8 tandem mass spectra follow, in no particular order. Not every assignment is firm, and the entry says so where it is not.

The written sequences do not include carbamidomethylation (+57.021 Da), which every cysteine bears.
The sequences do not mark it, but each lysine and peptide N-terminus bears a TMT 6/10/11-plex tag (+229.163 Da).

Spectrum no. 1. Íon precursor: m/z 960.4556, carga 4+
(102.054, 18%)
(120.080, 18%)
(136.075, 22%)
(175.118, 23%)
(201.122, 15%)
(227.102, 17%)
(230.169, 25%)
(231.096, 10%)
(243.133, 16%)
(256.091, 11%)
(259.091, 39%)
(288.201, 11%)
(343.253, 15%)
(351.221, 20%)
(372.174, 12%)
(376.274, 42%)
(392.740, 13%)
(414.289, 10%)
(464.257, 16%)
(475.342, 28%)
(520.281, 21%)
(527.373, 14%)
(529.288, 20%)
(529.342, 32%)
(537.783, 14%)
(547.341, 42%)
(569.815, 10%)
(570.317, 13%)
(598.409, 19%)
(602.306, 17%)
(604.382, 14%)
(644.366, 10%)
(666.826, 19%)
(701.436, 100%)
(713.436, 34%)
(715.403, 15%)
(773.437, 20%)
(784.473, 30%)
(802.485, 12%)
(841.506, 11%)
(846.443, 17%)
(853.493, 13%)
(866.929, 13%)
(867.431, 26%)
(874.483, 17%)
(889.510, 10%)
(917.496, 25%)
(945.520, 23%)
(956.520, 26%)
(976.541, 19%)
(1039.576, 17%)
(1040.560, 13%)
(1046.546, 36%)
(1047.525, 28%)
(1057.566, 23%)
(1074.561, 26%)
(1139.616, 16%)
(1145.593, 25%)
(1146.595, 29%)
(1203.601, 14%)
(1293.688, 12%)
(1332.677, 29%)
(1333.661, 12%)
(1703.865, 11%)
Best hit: IGFPETAEEELEEIAS(ph)ENSDSIYSSTPEVK, 35%; else IGFPETAEEELEEIASENS(ph)DSIYSSTPEVK, 35%; else IGFPETAEEELEEIASENSDS(ph)IYSSTPEVK, 30%
The doubt is over which residue is modified.
Peaks accounted for (first sequence): 102.054 is immonium E, 120.080 is immonium F, 136.075 is immonium Y, 201.122 is int(SI), 227.102 is int(PE), 230.169 is whole tag, 231.096 is int(ET), 243.133 is int(EL), 259.091 is int(EE), 343.253 is b1, 351.221 is y4++, 372.174 is int(EEL), 376.274 is y1, 392.740 is y5-H2O++, 475.342 is y2, 547.341 is b3, 604.382 is y3, 701.436 is y4, 773.437 is b5, 784.473 is y5-H2O, 802.485 is y5, 874.483 is b6, 889.510 is y6, 945.520 is b7, 976.541 is y7, 1074.561 is b8, 1139.616 is y8, 1203.601 is b9

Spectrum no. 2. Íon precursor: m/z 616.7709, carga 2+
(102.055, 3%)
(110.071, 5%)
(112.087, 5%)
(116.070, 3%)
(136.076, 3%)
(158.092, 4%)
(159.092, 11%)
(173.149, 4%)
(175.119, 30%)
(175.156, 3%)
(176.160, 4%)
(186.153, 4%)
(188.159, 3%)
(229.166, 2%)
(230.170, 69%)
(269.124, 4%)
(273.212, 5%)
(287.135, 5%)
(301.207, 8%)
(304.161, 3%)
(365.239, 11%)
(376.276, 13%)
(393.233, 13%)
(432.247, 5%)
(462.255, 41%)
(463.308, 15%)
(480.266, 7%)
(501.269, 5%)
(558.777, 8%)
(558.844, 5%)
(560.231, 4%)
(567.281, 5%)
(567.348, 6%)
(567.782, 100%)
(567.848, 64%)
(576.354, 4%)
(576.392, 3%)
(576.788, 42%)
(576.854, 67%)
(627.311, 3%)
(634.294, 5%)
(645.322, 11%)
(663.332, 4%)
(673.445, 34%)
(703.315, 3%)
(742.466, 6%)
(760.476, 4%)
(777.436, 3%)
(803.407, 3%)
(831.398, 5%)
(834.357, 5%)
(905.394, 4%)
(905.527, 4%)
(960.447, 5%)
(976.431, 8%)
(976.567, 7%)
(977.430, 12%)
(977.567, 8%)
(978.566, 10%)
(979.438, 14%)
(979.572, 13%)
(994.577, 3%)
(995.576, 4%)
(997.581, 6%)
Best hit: AMS(ph)GSWER, 98%
Peaks accounted for: 102.055 is immonium E, 112.087 is immonium R-NH3, 158.092 is y1-NH3, 159.092 is immonium W, 175.119 is y1, 230.170 is whole tag, 273.212 is a1, 287.135 is y2-NH3, 301.207 is b1, 304.161 is y2, 432.247 is b2, 501.269 is b3-H3PO4, 567.782 is p-H3PO4++, 634.294 is y5, 645.322 is b5-H3PO4, 703.315 is y6-H3PO4, 831.398 is b6-H3PO4, 834.357 is y7-H3PO4, 960.447 is b7-H3PO4

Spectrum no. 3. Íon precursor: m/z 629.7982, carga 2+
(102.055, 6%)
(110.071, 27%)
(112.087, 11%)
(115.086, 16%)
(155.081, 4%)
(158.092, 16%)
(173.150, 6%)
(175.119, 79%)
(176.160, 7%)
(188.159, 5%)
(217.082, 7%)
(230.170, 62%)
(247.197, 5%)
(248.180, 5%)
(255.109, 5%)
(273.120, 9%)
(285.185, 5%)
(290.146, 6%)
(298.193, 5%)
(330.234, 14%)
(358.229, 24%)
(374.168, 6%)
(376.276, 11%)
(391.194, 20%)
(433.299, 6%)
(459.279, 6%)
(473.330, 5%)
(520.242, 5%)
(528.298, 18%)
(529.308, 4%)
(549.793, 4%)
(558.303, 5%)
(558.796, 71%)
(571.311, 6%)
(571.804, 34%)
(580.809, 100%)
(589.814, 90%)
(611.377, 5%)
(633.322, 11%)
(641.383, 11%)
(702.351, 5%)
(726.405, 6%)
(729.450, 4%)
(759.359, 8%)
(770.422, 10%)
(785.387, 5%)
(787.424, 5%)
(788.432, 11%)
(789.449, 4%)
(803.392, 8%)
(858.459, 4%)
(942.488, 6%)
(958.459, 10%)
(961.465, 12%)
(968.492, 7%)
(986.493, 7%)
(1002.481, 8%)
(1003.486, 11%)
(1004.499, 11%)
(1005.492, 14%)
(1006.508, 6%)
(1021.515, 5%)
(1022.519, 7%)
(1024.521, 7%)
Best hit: QTS(ph)IETDR, 98%
Peaks accounted for: 102.055 is immonium E, 112.087 is immonium R-NH3, 158.092 is y1-NH3, 175.119 is y1, 230.170 is whole tag, 273.120 is y2-NH3, 290.146 is y2, 330.234 is a1, 358.229 is b1, 374.168 is y3-NH3, 391.194 is y3, 459.279 is b2, 520.242 is y4, 528.298 is b3-H3PO4, 580.809 is p-H3PO4++, 633.322 is y5, 641.383 is b4-H3PO4, 702.351 is y6-H3PO4, 770.422 is b5-H3PO4, 803.392 is y7-H3PO4, 986.493 is b7-H3PO4

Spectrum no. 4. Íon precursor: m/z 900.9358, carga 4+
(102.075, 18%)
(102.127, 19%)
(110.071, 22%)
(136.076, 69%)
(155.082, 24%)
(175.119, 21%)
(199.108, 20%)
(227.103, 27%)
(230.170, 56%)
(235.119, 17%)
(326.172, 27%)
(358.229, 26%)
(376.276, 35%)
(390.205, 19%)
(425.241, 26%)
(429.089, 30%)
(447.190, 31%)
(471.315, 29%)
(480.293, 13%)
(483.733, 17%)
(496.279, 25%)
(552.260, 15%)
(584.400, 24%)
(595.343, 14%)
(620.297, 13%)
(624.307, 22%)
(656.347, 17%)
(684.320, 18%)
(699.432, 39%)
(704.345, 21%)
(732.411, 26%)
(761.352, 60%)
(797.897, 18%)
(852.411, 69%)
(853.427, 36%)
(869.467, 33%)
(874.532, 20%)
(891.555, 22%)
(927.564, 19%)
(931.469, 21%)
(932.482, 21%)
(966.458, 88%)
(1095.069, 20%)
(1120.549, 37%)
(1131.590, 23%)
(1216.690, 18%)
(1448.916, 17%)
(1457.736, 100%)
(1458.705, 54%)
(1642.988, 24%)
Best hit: CFSIDNPGYEPEVVAVHPGGDTVAVGGSDGNVR, 90%
Peaks accounted for: 110.071 is immonium H, 136.076 is immonium Y, 175.119 is y1, 326.172 is int(PEV), 390.205 is b1, 425.241 is int(PEVV), 447.190 is int(PGYE), 496.279 is int(PEVVA), 624.307 is b3, 704.345 is y7, 761.352 is y8, 797.897 is y17++, 852.411 is b5, 931.469 is y10, 932.482 is y20++, 966.458 is b6, 1095.069 is y23++, 1120.549 is b8, 1131.590 is y12, 1457.736 is y16

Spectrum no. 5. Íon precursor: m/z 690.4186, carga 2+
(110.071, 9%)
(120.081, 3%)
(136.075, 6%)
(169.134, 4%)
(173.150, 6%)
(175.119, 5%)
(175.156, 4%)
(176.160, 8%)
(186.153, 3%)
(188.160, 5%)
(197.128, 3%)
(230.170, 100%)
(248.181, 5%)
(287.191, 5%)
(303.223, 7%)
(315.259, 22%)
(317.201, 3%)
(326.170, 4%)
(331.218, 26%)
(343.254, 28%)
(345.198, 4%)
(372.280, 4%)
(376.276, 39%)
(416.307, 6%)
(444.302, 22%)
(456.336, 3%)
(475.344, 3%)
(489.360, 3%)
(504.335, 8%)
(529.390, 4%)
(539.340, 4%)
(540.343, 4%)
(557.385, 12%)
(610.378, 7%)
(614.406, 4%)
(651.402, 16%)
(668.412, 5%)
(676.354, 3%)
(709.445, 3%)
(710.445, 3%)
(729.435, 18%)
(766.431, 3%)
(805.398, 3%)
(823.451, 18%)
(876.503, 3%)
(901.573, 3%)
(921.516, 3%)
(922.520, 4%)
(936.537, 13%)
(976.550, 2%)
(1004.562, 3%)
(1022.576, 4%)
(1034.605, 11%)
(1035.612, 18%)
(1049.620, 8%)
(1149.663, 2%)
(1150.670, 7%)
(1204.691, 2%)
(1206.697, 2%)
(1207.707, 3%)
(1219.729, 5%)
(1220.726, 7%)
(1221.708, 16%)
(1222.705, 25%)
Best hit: TIIGDFQK, 99%
Peaks accounted for: 120.081 is immonium F, 230.170 is whole tag, 303.223 is a1, 331.218 is b1, 376.276 is y1, 416.307 is a2, 444.302 is b2, 504.335 is y2, 529.390 is a3, 557.385 is b3, 614.406 is b4, 651.402 is y3, 729.435 is b5, 766.431 is y4, 823.451 is y5, 876.503 is b6, 936.537 is y6, 1004.562 is b7, 1049.620 is y7

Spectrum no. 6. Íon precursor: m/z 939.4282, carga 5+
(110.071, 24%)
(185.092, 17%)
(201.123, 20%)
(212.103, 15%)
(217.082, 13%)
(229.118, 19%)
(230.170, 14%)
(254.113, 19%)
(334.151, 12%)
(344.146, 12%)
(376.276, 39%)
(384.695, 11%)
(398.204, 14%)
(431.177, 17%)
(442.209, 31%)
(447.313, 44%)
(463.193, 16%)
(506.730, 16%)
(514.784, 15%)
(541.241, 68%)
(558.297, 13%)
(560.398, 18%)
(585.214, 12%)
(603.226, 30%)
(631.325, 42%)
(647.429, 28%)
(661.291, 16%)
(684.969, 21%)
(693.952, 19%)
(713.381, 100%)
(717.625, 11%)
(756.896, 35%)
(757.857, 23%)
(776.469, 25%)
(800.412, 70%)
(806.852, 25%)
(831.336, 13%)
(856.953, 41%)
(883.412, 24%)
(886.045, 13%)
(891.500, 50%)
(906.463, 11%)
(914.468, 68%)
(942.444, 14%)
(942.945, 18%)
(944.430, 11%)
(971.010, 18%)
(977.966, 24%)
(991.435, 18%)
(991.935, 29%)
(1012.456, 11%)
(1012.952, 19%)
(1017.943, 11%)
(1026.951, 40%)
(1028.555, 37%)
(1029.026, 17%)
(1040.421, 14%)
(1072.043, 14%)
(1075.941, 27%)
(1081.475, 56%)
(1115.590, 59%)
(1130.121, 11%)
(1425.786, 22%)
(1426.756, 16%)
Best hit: NTADHDES(ph)PPRT(ph)PTGNAPSSESDIDISSPNVSHDESIAK, 95%
Peaks accounted for: 110.071 is immonium H, 185.092 is int(PS), 201.123 is int(IS), 212.103 is int(PN), 217.082 is int(SE), 229.118 is int(DI), 230.170 is whole tag, 344.146 is int(DID), 376.276 is y1, 384.695 is b5++, 398.204 is int(SPNV), 431.177 is int(SDID), 442.209 is b6++, 447.313 is y2, 506.730 is b7++, 514.784 is y7++, 541.241 is b8-H3PO4++, 558.297 is y8++, 560.398 is y3, 603.226 is int(PSSESD), 631.325 is b4, 647.429 is y4, 693.952 is b16+++, 713.381 is y11++, 717.625 is b17+++, 756.896 is y12++, 776.469 is y5, 800.412 is y13++, 806.852 is b12-H3PO4++, 856.953 is y14++, 883.412 is b6, 891.500 is y6, 914.468 is y15++, 971.010 is y16++, 991.435 is b16-H3PO4++, 991.935 is b16-H3PO4++ M+1, 1012.456 is b7, 1026.951 is b17-H3PO4++, 1028.555 is y7, 1040.421 is b16++, 1072.043 is y18++, 1075.941 is b17++, 1081.475 is b8-H3PO4, 1115.590 is y8

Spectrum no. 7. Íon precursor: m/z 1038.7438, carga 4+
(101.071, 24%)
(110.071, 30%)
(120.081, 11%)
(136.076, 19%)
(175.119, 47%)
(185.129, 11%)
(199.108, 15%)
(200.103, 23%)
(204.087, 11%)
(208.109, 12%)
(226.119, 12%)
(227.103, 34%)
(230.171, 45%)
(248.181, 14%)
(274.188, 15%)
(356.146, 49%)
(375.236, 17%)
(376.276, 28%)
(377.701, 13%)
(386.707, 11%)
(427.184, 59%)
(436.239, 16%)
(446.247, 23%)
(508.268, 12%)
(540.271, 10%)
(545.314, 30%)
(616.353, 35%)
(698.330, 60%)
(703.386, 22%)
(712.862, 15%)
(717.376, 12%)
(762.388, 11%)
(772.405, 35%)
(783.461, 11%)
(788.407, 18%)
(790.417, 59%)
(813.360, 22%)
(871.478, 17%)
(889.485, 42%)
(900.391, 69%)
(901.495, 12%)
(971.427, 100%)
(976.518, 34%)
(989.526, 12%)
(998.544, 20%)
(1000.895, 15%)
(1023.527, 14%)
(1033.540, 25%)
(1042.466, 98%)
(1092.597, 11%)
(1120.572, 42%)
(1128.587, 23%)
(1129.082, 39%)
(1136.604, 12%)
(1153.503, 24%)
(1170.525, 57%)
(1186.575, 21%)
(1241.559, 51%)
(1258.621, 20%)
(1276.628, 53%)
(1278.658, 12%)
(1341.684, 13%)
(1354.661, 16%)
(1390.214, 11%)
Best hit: SEVASSVSGSSS(ph)PPAVTNHAPLPEEALAQAASDCYTVR, 75%; else SEVASSVSGSS(ph)SPPAVTNHAPLPEEALAQAASDCYTVR, 15%
The doubt is over which residue is modified.
Peaks accounted for (first sequence): 101.071 is immonium Q, 110.071 is immonium H, 136.076 is immonium Y, 175.119 is y1, 185.129 is int(AL), 199.108 is int(PE-CO), 200.103 is int(AQ), 227.103 is int(PE), 230.171 is whole tag, 274.188 is y2, 356.146 is int(PEE), 375.236 is y3, 427.184 is int(PEEA), 446.247 is b2, 540.271 is int(PEEAL), 545.314 is b3, 616.353 is b4, 698.330 is y5, 703.386 is b5, 772.405 is b6-H2O, 790.417 is b6, 813.360 is y6, 871.478 is b7-H2O, 889.485 is b7, 900.391 is y7, 971.427 is y8, 976.518 is b8, 1033.540 is b9, 1042.466 is y9, 1120.572 is b10, 1153.503 is y10-NH3, 1170.525 is y10, 1186.575 is b22++, 1241.559 is y11, 1276.628 is b12-H3PO4

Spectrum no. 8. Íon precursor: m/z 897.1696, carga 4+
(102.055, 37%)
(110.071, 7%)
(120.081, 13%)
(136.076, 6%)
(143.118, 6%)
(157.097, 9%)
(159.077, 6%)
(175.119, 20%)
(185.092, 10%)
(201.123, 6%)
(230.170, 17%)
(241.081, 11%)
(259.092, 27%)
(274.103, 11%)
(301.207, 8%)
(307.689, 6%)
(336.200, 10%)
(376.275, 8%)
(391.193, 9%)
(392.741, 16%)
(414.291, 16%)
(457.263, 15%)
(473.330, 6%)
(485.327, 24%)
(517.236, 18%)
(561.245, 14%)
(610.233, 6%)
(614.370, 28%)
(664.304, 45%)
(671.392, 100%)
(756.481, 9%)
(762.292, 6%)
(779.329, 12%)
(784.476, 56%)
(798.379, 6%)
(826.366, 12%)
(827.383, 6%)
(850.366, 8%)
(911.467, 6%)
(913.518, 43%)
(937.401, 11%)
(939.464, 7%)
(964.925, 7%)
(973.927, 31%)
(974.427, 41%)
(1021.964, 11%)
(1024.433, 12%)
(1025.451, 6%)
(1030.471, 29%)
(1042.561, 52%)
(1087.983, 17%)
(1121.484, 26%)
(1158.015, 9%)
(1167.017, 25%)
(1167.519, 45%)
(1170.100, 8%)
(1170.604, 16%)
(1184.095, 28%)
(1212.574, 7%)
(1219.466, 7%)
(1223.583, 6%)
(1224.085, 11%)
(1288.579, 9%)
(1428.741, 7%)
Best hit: AIAEGIEELSADLPQREEGEPSSADFGS(ph)SER, 90%; else AIAEGIEELSADLPQREEGEPSSADFGSS(ph)ER, 10%
The doubt is over which residue is modified.
Peaks accounted for (first sequence): 102.055 is immonium E, 120.081 is immonium F, 157.097 is int(PS-CO), 159.077 is int(SA), 175.119 is y1, 185.092 is int(PS), 201.123 is int(LS), 230.170 is whole tag, 241.081 is int(EE-H2O), 259.092 is int(EE), 274.103 is int(SAD), 301.207 is b1, 391.193 is y3, 414.291 is b2, 485.327 is b3, 517.236 is y5-H3PO4, 561.245 is y11-H3PO4++, 610.233 is y11++, 614.370 is b4, 664.304 is y6-H3PO4, 671.392 is b5, 756.481 is a6, 779.329 is y7-H3PO4, 784.476 is b6, 850.366 is y8-H3PO4, 913.518 is b7, 937.401 is y9-H3PO4, 973.927 is y18-H3PO4++, 974.427 is y18-H3PO4++ M+1, 1024.433 is y10-H3PO4, 1030.471 is y19-H3PO4++, 1042.561 is b8, 1087.983 is y20-H3PO4++, 1121.484 is y11-H3PO4, 1167.017 is y22-H3PO4++, 1167.519 is y22-H3PO4++ M+1, 1184.095 is b20++, 1219.466 is y11, 1428.741 is b12

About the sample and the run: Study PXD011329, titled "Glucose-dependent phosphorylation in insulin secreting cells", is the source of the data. The sample under study is from Rattus norvegicus. The study asks how glucose stimulation changes protein phosphorylation and kinase activity over time in insulin-secreting rat beta-cells. INS-1E cells were exposed to high glucose (16.7 mM) or kept at low glucose (2.5 mM) for 5, 30 and 60 min. Samples were TMT10plex-multiplexed, so each run holds several conditions, and both phospho-enriched and non-enriched fractions were analysed. Proteolytic enzyme: trypsin. What were the spectra measured on? LTQ Orbitrap Elite.